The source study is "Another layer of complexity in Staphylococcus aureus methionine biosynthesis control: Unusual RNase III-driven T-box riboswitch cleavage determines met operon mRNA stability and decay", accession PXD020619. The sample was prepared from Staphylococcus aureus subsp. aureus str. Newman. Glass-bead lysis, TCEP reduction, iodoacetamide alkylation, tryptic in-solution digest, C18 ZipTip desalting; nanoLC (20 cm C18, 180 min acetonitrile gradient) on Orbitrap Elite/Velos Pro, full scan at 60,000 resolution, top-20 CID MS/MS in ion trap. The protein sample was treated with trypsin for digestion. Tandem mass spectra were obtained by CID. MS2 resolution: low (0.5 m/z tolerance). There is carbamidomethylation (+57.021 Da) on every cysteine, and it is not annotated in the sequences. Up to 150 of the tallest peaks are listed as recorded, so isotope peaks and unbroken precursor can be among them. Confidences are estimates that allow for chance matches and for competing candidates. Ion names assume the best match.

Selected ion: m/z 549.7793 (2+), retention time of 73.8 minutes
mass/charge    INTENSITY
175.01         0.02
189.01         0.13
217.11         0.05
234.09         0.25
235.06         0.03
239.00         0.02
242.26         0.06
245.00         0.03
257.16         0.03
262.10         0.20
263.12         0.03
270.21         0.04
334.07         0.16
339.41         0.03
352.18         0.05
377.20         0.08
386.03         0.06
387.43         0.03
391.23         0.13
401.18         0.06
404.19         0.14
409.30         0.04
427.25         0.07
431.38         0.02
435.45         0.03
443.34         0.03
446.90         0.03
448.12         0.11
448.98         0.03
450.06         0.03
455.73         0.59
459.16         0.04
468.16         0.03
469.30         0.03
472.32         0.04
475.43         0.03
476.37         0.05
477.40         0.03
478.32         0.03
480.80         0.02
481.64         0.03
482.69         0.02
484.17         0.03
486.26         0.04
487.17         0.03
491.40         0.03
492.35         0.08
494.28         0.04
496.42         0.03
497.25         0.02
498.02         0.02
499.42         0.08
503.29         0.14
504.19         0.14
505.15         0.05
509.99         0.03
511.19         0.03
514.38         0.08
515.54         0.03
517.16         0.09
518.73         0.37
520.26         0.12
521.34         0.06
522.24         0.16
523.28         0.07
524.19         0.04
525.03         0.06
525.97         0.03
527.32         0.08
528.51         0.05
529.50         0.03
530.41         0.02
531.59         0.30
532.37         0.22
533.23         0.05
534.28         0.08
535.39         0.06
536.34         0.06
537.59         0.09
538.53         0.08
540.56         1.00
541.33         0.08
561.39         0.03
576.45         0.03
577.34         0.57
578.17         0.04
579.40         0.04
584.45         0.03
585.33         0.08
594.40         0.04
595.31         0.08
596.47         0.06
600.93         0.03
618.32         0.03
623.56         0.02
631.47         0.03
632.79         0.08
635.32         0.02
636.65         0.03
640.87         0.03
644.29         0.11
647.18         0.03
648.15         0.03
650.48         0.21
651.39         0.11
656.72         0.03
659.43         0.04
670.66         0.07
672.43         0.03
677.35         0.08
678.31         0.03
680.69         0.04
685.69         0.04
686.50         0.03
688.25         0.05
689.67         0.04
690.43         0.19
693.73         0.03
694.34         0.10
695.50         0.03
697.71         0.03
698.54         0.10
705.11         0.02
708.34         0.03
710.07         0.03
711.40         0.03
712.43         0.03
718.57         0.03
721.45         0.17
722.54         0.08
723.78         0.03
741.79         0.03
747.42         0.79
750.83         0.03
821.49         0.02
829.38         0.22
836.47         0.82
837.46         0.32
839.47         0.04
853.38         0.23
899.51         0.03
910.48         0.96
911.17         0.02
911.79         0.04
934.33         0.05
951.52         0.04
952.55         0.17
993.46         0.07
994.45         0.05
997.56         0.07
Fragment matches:
391.23: y3 +MIK
520.26: y4 +E
577.34: y5 +G
690.43: y6 +L
747.42: y7 +G
910.48: y8 +Y
455.73: y8^2+
997.56: y9 +S
189.01: b2 +TS
352.18: b3 +Y
522.24: b5 +GL
708.34: b7 +GE
839.47: b8 +M
952.55: b9 +I
503.29: y4-NH3
672.43: y6-H2O
334.07: b3-H2O
540.56: prec-H2O^2+
523.28: b5 iso1
578.17: y5 iso1
Plausible peptides:
1. TSYGLGEMIK: confident
Modifications: none; Molecular formula: C48H79N11O16S; Calculated mass: 1097.5427 Da; Precursor error: +1.2 ppm